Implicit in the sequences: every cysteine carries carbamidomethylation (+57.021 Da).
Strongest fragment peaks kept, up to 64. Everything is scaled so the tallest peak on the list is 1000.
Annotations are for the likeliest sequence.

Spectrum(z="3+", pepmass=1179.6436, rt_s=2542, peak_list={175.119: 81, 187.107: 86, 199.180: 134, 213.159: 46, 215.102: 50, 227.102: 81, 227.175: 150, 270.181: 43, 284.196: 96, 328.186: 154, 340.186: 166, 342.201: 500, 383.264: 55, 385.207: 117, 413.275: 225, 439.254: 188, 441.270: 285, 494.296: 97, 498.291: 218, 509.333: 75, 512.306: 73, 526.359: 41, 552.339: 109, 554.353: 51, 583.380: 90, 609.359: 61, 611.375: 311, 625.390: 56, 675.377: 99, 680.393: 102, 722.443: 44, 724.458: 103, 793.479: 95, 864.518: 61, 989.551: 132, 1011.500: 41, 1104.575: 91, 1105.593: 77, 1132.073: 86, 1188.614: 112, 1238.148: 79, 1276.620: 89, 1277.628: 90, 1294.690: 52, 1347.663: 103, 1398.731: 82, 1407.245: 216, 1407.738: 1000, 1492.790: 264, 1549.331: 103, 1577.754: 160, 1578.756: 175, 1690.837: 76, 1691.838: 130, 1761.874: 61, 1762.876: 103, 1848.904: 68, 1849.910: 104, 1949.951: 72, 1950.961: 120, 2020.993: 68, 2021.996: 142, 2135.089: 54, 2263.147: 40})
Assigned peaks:
175.119  y1
675.377  y6
989.551  y8
1104.575  y9
1276.620  y11
1347.663  y12
1577.754  y14
1690.837  y15
1761.874  y16
1848.904  y17
1949.951  y18
2020.993  y19
1407.245  y26 2+
227.175  b2
342.201  b3
441.270  b4
554.353  b5
611.375  b6
724.458  b7
1398.731  y26-NH3 2+
199.180  a2
413.275  a4
526.359  a5
583.380  a6
270.181  int. VIG
284.196  int. IGL
328.186  int. LDV
340.186  int. LPE
383.264  int. VIGL
385.207  int. DVIG
439.254  int. PELV
552.339  int. PELVI
680.393  int. PELVIQ
1277.628  y11 isotope
1578.756  y14 isotope
1691.838  y15 isotope
1762.876  y16 isotope
1849.910  y17 isotope
1950.961  y18 isotope
2021.996  y19 isotope
Assignment: LLDVIGLPELVIQLATSAITEAGDDWKSQATLR (99%)
Modifications: none
Formula: C158H262N40O51
Calculated mass: 3535.9138 Da
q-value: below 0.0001
From protein: Nuclear pore complex protein Nup160 (NUP160, Q12769)
Precursor neutral mass: 3535.909 Da

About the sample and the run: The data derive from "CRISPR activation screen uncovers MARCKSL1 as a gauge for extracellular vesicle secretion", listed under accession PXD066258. The sample originates from Homo sapiens. The peptides come from proteins digested with trypsin. Fragmentation = HCD.